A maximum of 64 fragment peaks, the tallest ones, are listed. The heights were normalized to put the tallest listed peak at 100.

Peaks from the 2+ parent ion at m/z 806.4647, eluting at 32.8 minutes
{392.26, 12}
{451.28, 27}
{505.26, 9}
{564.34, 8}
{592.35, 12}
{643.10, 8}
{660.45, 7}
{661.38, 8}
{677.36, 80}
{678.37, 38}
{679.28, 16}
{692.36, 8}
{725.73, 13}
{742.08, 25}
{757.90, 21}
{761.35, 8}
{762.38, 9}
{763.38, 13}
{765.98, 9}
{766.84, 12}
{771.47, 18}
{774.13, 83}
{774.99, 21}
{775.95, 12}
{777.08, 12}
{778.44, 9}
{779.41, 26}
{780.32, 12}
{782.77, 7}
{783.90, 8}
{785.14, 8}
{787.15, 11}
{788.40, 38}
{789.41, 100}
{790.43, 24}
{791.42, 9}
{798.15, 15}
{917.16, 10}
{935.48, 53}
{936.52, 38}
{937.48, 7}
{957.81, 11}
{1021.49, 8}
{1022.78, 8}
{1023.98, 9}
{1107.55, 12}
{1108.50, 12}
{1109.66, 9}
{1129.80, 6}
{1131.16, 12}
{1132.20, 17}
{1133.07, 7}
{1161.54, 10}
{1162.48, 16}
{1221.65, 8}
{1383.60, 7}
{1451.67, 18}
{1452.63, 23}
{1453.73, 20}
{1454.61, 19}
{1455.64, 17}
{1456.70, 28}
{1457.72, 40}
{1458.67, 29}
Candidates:
1) [TMTpro]-SISSQQPEK[TMTpro] (very strong)
Mods: a TMTpro tag on the N-terminus and a TMTpro tag on K9
Chemical formula: C57[13C]14H120N14[15N]4O23
Matched intensity: 37%
Backbone bonds with an ion: 5 of 8
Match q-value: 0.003
Protein: Protein piccolo (PCLO, Q9Y6V0)
Location: 238-246
Taxon: Homo sapiens
Peak identities:
392.26	b1
451.28	y1
505.26	b2
564.34	a3
592.35	b3
660.45	y3-NH3
661.38	b4-H2O
677.36	y3
678.37	y3 iso1
788.40	y4-NH3
789.41	b5-H2O
935.48	b6
936.52	b6 iso1
1107.55	y7
1161.54	b8

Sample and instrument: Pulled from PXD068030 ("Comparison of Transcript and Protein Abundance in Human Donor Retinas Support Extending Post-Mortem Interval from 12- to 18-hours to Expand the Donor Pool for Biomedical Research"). This one is from Homo sapiens. Conditions of this sample: material: retina (macular punch inferior to fovea); mixed in multiplex: post-mortem interval 12 h and 18 h, 7 donors; fraction: high pH fraction 23% acetonitrile. The protease here was trypsin. Spectra from Orbitrap Eclipse, fragmentation method CID. The fragment scans are low resolution (about ±0.5 m/z).